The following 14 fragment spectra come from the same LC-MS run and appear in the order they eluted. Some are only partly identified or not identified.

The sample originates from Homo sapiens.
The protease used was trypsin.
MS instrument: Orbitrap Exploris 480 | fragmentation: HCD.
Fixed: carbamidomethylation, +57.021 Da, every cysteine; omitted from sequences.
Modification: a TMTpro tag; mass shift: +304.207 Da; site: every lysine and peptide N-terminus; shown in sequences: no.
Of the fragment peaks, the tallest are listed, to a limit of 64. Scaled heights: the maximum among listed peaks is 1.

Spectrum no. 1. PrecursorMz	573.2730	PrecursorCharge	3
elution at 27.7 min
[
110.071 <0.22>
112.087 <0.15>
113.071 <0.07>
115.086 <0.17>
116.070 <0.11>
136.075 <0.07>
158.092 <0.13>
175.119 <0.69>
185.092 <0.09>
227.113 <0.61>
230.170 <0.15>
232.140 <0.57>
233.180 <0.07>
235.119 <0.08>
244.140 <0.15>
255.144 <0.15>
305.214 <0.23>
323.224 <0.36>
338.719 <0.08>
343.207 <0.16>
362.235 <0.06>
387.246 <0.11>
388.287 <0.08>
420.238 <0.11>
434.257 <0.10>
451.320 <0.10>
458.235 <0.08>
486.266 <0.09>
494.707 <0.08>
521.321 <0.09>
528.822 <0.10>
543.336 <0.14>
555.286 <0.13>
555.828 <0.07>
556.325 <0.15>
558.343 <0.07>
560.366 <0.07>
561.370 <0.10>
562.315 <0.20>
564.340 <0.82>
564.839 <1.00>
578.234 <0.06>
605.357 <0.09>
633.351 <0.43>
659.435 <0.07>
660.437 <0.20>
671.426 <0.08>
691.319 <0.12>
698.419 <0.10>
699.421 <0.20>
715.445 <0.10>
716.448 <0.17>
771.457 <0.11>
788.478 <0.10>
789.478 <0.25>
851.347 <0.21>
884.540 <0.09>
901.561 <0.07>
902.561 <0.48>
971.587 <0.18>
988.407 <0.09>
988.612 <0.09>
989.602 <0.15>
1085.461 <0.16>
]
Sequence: EQAPHCICAN(+0.98)GR (99%)
Mods: deamidation on N10; Calculated mass: 1716.7997 Da; Protein's organism: Homo sapiens; Measured neutral mass: 1716.797 Da; Order not shown by the fragments: C8-N10
Peaks accounted for:
m/z 110.071: immonium H
m/z 112.087: immonium R-NH3
m/z 158.092: y1-NH3
m/z 175.119: y1
m/z 232.140: y2
m/z 305.214: tag ion
m/z 434.257: b1
m/z 494.707: y8++
m/z 562.315: b2
m/z 578.234: y5
m/z 605.357: a3
m/z 633.351: b3
m/z 691.319: y6
m/z 851.347: y7
m/z 988.407: y8
m/z 1085.461: y9

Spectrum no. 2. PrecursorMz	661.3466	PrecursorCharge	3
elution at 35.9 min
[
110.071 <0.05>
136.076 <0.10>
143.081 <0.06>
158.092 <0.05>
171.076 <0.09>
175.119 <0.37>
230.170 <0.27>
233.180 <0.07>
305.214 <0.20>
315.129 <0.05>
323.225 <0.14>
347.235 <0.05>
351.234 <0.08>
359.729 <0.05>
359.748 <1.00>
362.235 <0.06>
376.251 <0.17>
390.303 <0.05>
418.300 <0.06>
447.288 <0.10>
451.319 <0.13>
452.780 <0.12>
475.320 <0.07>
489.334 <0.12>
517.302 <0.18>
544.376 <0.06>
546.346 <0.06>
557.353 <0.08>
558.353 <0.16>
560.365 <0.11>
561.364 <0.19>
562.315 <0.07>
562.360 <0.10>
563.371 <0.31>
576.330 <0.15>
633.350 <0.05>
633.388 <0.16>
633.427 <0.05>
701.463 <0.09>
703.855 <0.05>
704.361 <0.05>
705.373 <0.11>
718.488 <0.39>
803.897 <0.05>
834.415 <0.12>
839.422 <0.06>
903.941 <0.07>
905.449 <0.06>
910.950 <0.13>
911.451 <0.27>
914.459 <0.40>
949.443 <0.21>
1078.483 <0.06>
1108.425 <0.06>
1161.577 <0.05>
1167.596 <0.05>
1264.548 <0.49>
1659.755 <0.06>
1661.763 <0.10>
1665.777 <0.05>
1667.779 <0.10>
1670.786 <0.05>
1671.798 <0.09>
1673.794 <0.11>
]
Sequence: unknown
Measured neutral mass: 1981.018 Da

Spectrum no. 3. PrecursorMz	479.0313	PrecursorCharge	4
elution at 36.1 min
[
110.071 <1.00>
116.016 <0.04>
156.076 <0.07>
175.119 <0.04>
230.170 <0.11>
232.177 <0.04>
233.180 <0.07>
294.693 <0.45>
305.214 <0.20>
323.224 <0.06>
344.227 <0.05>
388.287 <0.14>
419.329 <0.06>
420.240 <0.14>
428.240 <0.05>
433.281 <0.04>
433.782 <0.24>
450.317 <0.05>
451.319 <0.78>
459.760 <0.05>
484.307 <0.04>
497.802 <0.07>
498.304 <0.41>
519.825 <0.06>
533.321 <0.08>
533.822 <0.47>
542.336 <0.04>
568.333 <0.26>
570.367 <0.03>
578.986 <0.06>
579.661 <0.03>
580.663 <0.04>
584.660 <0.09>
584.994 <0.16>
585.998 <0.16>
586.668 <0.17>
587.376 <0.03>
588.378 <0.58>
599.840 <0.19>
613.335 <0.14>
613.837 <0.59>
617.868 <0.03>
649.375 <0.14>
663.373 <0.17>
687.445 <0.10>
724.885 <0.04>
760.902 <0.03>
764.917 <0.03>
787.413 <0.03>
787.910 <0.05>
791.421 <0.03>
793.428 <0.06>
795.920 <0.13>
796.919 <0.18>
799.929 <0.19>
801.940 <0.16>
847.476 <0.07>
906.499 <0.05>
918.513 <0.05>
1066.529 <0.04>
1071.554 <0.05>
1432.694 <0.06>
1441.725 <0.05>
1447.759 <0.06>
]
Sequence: unidentified
Measured neutral mass: 1912.096 Da

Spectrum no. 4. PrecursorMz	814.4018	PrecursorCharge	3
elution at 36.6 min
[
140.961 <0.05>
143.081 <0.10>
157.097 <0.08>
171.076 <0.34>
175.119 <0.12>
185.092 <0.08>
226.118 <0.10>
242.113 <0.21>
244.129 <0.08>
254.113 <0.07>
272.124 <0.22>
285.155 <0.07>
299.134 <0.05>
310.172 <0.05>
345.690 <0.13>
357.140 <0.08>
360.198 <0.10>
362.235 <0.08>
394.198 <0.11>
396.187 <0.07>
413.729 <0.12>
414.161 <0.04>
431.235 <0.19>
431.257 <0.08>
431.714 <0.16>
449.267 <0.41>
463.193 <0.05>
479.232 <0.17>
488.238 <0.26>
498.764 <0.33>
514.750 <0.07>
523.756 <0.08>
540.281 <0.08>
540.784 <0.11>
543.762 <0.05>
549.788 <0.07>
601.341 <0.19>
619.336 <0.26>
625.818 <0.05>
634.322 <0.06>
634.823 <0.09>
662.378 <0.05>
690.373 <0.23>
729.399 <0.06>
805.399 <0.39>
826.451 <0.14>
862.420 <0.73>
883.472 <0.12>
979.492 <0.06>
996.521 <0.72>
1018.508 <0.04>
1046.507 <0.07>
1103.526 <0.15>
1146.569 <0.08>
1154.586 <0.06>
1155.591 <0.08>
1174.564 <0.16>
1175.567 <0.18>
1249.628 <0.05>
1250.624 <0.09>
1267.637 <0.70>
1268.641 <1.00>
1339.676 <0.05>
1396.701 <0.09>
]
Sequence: GSP(+15.99)GADGP(+15.99)AGAP(+15.99)GTP(+15.99)GPQGIAGQR (75%)
Measured neutral mass: 2440.184 Da
Peaks accounted for:
m/z 143.081: P(+15.99)G-CO internal
m/z 157.097: P(+15.99)A-CO internal
m/z 171.076: P(+15.99)G internal
m/z 175.119: y1
m/z 185.092: P(+15.99)A internal
m/z 226.118: PQ internal
m/z 242.113: P(+15.99)GA internal
m/z 254.113: P(+15.99)GT-H2O internal
m/z 272.124: P(+15.99)GT internal
m/z 299.134: GP(+15.99)AG internal
m/z 357.140: P(+15.99)GAD internal
m/z 360.198: y3
m/z 362.235: b1
m/z 396.187: P(+15.99)GPQ internal
m/z 413.729: y8++
m/z 414.161: P(+15.99)GADG internal
m/z 431.235: y4
m/z 431.257: b2-H2O
m/z 449.267: b2
m/z 498.764: y10++
m/z 540.281: y11-H2O++
m/z 601.341: y6
m/z 619.336: b4
m/z 634.322: y13++
m/z 634.823: y13++ isotope
m/z 662.378: a5
m/z 690.373: b5
m/z 729.399: y7
m/z 805.399: b6
m/z 826.451: y8
m/z 862.420: b7
m/z 883.472: y9
m/z 979.492: y10-NH3
m/z 996.521: y10
m/z 1018.508: a9
m/z 1046.507: b9
m/z 1103.526: b10
m/z 1146.569: a11
m/z 1154.586: y12
m/z 1155.591: y12 isotope
m/z 1174.564: b11
m/z 1175.567: b11 isotope
m/z 1249.628: y13-H2O
m/z 1267.637: y13
m/z 1268.641: y13 isotope

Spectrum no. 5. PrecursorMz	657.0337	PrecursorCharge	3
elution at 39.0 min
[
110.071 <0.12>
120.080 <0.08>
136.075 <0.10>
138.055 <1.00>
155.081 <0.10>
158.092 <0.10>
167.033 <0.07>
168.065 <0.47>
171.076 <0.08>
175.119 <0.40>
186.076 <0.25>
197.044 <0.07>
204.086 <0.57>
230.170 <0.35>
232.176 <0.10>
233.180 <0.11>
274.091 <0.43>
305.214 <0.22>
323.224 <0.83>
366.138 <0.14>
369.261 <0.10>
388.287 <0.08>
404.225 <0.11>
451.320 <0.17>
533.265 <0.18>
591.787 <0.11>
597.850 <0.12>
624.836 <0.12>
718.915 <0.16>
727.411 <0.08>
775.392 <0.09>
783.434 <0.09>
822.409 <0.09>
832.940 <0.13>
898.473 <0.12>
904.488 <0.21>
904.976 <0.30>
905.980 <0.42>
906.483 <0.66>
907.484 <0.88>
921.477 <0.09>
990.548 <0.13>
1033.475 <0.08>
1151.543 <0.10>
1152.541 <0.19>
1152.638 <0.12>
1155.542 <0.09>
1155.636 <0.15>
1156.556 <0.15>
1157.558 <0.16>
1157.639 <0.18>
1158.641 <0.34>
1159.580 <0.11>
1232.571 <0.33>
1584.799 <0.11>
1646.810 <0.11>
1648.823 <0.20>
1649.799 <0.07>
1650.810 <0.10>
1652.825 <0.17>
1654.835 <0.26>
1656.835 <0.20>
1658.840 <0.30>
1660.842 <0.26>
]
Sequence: KAQQ(+0.98)ELEEQTR (55%)
Measured neutral mass: 1968.079 Da
Peaks accounted for:
m/z 158.092: y1-NH3
m/z 175.119: y1
m/z 305.214: tag ion
m/z 369.261: b1++
m/z 404.225: y3
m/z 533.265: y4
m/z 597.850: b5++
m/z 718.915: b7++
m/z 775.392: y6
m/z 783.434: b8++
m/z 1033.475: y8
m/z 1232.571: y10

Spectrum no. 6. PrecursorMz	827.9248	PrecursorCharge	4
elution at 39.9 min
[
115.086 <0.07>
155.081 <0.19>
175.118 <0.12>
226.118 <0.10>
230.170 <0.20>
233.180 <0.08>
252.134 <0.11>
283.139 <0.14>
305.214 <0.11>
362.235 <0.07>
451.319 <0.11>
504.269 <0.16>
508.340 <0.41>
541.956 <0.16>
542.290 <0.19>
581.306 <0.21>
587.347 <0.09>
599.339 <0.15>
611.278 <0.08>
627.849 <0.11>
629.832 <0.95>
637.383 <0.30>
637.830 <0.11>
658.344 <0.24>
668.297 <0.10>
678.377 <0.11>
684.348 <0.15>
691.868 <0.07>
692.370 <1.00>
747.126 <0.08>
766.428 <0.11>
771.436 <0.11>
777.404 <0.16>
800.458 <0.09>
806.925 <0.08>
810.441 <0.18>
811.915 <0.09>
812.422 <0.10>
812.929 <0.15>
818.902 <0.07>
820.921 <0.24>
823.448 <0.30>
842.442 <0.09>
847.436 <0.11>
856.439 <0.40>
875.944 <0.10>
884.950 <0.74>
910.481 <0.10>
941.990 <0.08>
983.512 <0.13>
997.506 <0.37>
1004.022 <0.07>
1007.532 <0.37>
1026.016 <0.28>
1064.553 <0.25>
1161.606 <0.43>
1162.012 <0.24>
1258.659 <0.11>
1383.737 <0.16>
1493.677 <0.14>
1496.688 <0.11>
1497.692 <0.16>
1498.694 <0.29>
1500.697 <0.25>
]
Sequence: no confident match
Measured neutral mass: 3307.670 Da

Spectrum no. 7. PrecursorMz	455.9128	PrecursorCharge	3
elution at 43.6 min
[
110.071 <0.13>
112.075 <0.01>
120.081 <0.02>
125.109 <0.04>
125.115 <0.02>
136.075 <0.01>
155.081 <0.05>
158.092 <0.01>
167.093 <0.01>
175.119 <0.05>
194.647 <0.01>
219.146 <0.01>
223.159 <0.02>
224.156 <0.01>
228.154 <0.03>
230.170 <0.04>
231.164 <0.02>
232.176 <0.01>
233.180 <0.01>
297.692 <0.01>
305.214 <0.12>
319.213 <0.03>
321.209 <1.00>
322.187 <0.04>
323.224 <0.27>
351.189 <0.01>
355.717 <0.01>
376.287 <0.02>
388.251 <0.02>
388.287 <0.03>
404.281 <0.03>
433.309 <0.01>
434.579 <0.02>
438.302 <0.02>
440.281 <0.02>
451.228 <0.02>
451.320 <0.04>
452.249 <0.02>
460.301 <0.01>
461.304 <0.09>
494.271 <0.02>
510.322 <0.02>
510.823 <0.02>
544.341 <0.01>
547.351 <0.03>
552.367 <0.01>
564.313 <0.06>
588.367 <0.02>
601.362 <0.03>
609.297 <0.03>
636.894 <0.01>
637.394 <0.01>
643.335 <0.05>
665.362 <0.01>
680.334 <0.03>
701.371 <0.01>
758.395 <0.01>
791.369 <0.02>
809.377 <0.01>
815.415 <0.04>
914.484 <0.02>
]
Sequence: M(+15.99)VGGHLEFR (99%)
Mods: oxidation on M1; Calculated mass: 1364.7195 Da; Protein's organism: Homo sapiens; Measured neutral mass: 1364.717 Da; Order not shown by the fragments: none
Peaks accounted for:
m/z 110.071: immonium H
m/z 120.081: immonium F
m/z 158.092: y1-NH3
m/z 175.119: y1
m/z 305.214: tag ion
m/z 322.187: y2
m/z 351.189: y5++
m/z 434.579: p-CH4SO+++
m/z 451.228: y3
m/z 452.249: b1
m/z 544.341: b3-CH4SO
m/z 564.313: y4
m/z 601.362: b4-CH4SO
m/z 665.362: b4
m/z 701.371: y5
m/z 758.395: y6
m/z 815.415: y7
m/z 914.484: y8

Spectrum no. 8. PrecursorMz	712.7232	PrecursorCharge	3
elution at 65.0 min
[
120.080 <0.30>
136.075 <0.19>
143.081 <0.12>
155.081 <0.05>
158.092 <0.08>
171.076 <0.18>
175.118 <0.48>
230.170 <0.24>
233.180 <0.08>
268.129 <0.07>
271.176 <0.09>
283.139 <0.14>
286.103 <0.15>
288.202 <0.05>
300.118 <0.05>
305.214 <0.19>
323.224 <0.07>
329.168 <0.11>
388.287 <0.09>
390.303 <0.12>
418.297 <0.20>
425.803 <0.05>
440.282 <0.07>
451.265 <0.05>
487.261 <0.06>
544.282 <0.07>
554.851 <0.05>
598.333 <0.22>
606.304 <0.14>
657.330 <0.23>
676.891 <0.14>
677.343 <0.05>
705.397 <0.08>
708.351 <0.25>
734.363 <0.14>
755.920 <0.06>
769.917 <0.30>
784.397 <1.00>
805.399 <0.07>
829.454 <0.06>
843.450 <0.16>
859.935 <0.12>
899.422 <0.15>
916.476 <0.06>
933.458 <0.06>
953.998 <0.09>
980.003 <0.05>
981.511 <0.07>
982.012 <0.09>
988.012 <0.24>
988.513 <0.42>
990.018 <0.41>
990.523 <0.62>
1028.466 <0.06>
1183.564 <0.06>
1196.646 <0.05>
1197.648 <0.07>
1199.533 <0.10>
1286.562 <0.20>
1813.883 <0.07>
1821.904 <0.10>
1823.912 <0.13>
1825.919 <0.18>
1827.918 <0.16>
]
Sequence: IKSGNEN(+0.98)GEFYLR (99%)
Mods: deamidation on N7; Calculated mass: 2135.1508 Da; Protein's organism: Homo sapiens; Measured neutral mass: 2135.148 Da; Order not shown by the fragments: G4-N5
Peaks accounted for:
m/z 120.080: immonium F
m/z 136.075: immonium Y
m/z 158.092: y1-NH3
m/z 175.118: y1
m/z 271.176: y2-NH3
m/z 288.202: y2
m/z 305.214: tag ion
m/z 390.303: a1
m/z 418.297: b1
m/z 425.803: b2++
m/z 451.265: y3
m/z 554.851: b5++
m/z 598.333: y4
m/z 676.891: b7++
m/z 705.397: b8++
m/z 769.917: b9++
m/z 784.397: y6
m/z 843.450: b10++
m/z 859.935: y12++
m/z 899.422: y7
m/z 916.476: b11-NH3++
m/z 1028.466: y8
m/z 1199.533: y10
m/z 1286.562: y11

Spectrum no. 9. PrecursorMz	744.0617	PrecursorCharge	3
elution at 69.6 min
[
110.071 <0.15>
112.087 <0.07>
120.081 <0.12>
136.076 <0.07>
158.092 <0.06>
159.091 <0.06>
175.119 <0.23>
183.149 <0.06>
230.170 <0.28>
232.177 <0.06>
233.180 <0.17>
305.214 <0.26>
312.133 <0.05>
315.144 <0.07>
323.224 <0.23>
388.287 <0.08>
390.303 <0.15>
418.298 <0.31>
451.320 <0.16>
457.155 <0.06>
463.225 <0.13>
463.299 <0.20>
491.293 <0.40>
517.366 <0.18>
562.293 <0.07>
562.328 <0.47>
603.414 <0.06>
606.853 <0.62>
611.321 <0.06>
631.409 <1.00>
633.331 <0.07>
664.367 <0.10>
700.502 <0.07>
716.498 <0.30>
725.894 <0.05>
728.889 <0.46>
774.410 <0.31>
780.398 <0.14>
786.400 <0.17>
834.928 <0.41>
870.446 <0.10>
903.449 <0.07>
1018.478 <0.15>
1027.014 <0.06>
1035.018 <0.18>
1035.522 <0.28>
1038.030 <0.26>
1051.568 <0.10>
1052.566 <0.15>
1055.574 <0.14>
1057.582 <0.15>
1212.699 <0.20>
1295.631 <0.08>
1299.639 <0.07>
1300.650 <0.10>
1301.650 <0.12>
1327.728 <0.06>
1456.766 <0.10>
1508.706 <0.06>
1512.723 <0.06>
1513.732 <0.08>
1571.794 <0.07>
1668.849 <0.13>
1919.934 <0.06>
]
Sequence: WAPN(+0.98)EN(+0.98)KFAVGSGSR (99%)
Mods: deamidation on N4 and deamidation on N6; Calculated mass: 2229.1675 Da; Protein's organism: Homo sapiens; Measured neutral mass: 2229.163 Da; Order not shown by the fragments: G11-S14
Peaks accounted for:
m/z 112.087: immonium R-NH3
m/z 120.081: immonium F
m/z 158.092: y1-NH3
m/z 159.091: immonium W
m/z 175.119: y1
m/z 305.214: tag ion
m/z 457.155: PN(+0.98)EN(+0.98) internal
m/z 463.225: y5
m/z 463.299: a1
m/z 491.293: b1
m/z 562.293: y6
m/z 562.328: b2
m/z 606.853: y9++
m/z 633.331: y7
m/z 664.367: y10++
m/z 725.894: b7++
m/z 728.889: y11++
m/z 774.410: b4
m/z 780.398: y8
m/z 786.400: y12++
m/z 834.928: y13++
m/z 870.446: y14++
m/z 903.449: b5
m/z 1018.478: b6
m/z 1212.699: y9
m/z 1327.728: y10
m/z 1456.766: y11
m/z 1571.794: y12
m/z 1668.849: y13

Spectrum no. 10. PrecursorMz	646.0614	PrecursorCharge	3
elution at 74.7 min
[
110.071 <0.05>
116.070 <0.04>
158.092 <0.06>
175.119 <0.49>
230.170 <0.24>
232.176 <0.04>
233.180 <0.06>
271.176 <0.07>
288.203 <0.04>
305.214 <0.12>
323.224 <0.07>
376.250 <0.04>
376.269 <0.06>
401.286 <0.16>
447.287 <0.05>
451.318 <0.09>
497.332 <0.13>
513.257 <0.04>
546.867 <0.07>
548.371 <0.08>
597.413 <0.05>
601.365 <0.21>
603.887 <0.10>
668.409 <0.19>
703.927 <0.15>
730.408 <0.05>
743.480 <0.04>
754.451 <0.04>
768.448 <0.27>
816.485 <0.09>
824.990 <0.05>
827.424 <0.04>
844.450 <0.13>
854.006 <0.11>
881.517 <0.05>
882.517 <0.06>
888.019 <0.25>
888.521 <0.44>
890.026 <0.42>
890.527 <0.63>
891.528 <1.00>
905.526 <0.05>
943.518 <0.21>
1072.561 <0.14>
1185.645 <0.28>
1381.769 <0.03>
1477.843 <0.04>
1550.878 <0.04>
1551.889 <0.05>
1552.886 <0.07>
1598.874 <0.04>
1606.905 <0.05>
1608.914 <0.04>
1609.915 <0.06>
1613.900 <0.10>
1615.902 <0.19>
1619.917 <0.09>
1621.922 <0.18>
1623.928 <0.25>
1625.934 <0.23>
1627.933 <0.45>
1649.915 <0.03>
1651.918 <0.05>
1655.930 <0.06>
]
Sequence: KLE(+14.02)VNEAELLR (60%)
Measured neutral mass: 1935.162 Da
Peaks accounted for:
m/z 158.092: y1-NH3
m/z 175.119: y1
m/z 271.176: y2-NH3
m/z 288.203: y2
m/z 305.214: tag ion
m/z 401.286: y3
m/z 497.332: b3++
m/z 546.867: b4++
m/z 601.365: y5
m/z 603.887: b5++
m/z 668.409: b6++
m/z 703.927: b7++
m/z 730.408: y6
m/z 768.448: b8++
m/z 824.990: b9++
m/z 827.424: y7-NH3
m/z 844.450: y7
m/z 943.518: y8

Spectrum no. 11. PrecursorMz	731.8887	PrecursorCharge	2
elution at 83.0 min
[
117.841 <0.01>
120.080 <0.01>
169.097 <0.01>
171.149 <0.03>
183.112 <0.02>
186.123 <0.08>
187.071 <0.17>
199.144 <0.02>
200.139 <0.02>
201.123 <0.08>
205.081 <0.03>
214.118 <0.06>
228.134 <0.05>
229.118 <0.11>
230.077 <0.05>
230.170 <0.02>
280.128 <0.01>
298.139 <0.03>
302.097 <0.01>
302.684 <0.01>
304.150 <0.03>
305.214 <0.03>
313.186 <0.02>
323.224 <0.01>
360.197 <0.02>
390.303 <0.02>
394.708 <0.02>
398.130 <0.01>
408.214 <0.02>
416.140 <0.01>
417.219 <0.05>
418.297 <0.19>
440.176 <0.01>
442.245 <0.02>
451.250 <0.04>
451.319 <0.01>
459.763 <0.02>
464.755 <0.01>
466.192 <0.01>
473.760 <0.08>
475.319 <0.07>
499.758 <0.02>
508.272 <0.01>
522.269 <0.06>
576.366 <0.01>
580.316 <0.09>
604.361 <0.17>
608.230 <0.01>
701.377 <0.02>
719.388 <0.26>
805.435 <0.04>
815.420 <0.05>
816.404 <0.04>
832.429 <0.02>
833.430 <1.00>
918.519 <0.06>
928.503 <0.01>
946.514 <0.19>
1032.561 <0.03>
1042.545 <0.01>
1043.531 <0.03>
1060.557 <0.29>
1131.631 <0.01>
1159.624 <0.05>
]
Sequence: LGEDNINVVEG (99%)
Mods: only the fixed ones; Calculated mass: 1461.7636 Da; Protein's organism: Bos taurus; Measured neutral mass: 1461.763 Da; Order not shown by the fragments: E10-G11
Peaks accounted for:
m/z 171.149: VV-CO internal
m/z 186.123: NV-CO internal
m/z 187.071: y2-H2O
m/z 199.144: VV internal
m/z 200.139: NI-CO internal
m/z 201.123: VE-CO internal
m/z 205.081: y2
m/z 214.118: NV internal
m/z 228.134: NI internal
m/z 229.118: VE internal
m/z 230.077: DN internal
m/z 302.097: GED internal
m/z 304.150: y3
m/z 305.214: tag ion
m/z 313.186: NVV internal
m/z 390.303: a1
m/z 416.140: GEDN internal
m/z 418.297: b1
m/z 475.319: b2
m/z 576.366: a3
m/z 604.361: b3
m/z 701.377: b4-H2O
m/z 719.388: b4
m/z 805.435: a5
m/z 815.420: b5-H2O
m/z 816.404: b5-NH3
m/z 833.430: b5
m/z 918.519: a6
m/z 928.503: b6-H2O
m/z 946.514: b6
m/z 1032.561: a7
m/z 1042.545: b7-H2O
m/z 1043.531: b7-NH3
m/z 1060.557: b7
m/z 1131.631: a8
m/z 1159.624: b8

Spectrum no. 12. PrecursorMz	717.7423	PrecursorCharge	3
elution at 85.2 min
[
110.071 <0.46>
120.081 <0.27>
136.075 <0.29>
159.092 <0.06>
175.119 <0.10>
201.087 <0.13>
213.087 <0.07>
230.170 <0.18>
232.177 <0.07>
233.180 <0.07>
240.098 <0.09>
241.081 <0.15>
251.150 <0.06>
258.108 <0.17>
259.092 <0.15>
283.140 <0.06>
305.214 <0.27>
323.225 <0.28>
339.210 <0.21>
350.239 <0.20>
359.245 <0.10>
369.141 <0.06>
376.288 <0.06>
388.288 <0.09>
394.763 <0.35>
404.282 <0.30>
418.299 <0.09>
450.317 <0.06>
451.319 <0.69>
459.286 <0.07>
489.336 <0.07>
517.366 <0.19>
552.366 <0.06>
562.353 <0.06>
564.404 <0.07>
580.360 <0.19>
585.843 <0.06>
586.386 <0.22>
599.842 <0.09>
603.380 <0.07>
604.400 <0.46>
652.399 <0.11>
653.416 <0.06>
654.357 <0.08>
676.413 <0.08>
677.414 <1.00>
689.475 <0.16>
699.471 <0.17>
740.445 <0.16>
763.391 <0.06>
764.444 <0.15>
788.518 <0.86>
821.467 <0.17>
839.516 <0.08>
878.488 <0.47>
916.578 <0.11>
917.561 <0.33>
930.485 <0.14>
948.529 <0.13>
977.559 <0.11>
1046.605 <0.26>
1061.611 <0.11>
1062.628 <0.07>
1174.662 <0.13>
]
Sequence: VLSLAQ(+0.98)EQVGGSPEK (99%)
Mods: deamidation on Q6; Calculated mass: 2150.2080 Da; Measured neutral mass: 2150.205 Da; Order not shown by the fragments: L4-A5
Peaks accounted for:
m/z 201.087: AQ(+0.98) internal
m/z 240.098: EQ-H2O internal
m/z 241.081: Q(+0.98)E-H2O internal
m/z 258.108: EQ internal
m/z 259.092: Q(+0.98)E internal
m/z 305.214: tag ion
m/z 339.210: y3++
m/z 376.288: a1
m/z 404.282: b1
m/z 451.319: y1
m/z 517.366: b2
m/z 562.353: y2-H2O
m/z 580.360: y2
m/z 586.386: b3-H2O
m/z 604.400: b3
m/z 677.414: y3
m/z 699.471: b4-H2O
m/z 764.444: y4
m/z 788.518: b5
m/z 821.467: y5
m/z 878.488: y6
m/z 917.561: b6
m/z 977.559: y7
m/z 1046.605: b7
m/z 1174.662: b8

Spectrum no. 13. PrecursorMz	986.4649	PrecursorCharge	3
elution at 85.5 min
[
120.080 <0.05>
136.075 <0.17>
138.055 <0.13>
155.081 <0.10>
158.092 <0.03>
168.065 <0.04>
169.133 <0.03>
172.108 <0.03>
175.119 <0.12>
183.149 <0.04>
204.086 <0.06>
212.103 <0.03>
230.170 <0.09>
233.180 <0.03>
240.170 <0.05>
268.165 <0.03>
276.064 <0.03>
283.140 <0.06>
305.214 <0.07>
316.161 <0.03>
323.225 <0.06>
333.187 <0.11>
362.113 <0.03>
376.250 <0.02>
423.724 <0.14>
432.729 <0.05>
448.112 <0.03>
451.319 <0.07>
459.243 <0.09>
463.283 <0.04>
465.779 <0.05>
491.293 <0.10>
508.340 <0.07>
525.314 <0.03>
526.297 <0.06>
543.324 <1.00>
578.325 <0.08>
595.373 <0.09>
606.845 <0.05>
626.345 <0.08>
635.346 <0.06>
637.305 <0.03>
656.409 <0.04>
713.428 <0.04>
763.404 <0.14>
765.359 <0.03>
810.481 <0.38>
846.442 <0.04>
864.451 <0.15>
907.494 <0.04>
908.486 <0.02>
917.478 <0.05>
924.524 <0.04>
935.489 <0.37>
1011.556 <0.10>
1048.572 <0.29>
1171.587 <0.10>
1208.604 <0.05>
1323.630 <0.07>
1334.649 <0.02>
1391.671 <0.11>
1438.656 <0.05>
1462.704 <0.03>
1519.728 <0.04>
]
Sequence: WSGQTAICDN(+0.98)GAGYCSNPGIPIGTR (99%)
Mods: deamidation on N10; Calculated mass: 2956.3768 Da; Protein's organism: Homo sapiens; Measured neutral mass: 2956.373 Da; Order not shown by the fragments: P21-I22, G23-T24
Peaks accounted for:
m/z 136.075: immonium Y
m/z 155.081: PG internal
m/z 158.092: y1-NH3
m/z 175.119: y1
m/z 212.103: NP internal
m/z 268.165: PGI internal
m/z 276.064: CD internal
m/z 305.214: tag ion
m/z 316.161: y3-NH3
m/z 333.187: y3
m/z 362.113: CSN internal
m/z 448.112: CDN(+0.98)G internal
m/z 491.293: b1
m/z 525.314: y5-H2O
m/z 526.297: y5-NH3
m/z 543.324: y5
m/z 578.325: b2
m/z 635.346: b3
m/z 656.409: y6
m/z 713.428: y7
m/z 763.404: b4
m/z 810.481: y8
m/z 846.442: b5-H2O
m/z 864.451: b5
m/z 907.494: y9-NH3
m/z 917.478: b6-H2O
m/z 924.524: y9
m/z 935.489: b6
m/z 1011.556: y10
m/z 1048.572: b7
m/z 1171.587: y11
m/z 1208.604: b8
m/z 1323.630: b9
m/z 1334.649: y12
m/z 1391.671: y13
m/z 1438.656: b10
m/z 1462.704: y14
m/z 1519.728: y15

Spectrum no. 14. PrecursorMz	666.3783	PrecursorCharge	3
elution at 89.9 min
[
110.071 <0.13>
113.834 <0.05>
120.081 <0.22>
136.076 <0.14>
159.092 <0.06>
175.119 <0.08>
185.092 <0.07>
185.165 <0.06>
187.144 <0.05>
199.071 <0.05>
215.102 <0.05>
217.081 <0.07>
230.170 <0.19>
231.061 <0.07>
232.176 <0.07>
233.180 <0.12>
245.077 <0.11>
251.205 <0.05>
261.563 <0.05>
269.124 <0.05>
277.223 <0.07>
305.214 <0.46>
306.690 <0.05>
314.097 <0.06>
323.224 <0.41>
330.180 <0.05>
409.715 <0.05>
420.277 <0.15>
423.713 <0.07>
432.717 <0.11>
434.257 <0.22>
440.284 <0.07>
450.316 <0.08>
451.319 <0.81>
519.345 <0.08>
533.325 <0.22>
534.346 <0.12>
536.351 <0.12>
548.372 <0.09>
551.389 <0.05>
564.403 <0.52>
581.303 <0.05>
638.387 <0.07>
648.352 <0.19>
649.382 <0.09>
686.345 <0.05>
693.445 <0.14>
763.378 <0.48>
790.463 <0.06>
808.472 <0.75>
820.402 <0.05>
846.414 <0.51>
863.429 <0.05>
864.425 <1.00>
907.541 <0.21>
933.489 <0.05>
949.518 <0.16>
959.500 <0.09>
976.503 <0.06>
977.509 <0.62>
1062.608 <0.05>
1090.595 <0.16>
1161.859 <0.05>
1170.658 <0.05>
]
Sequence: EVN(+0.98)DTLLVN(+0.98)ELK (99%)
Mods: deamidation on N3 and deamidation on N9; Calculated mass: 1996.1225 Da; Protein's organism: Homo sapiens; Measured neutral mass: 1996.113 Da; Order not shown by the fragments: none
Peaks accounted for:
m/z 199.071: DT-H2O internal
m/z 215.102: VN(+0.98) internal
m/z 217.081: DT internal
m/z 231.061: N(+0.98)D internal
m/z 245.077: N(+0.98)E internal
m/z 305.214: tag ion
m/z 434.257: b1
m/z 451.319: y1
m/z 533.325: b2
m/z 564.403: y2
m/z 648.352: b3
m/z 693.445: y3
m/z 763.378: b4
m/z 790.463: y4-H2O
m/z 808.472: y4
m/z 846.414: b5-H2O
m/z 864.425: b5
m/z 907.541: y5
m/z 949.518: a6
m/z 959.500: b6-H2O
m/z 977.509: b6
m/z 1090.595: b7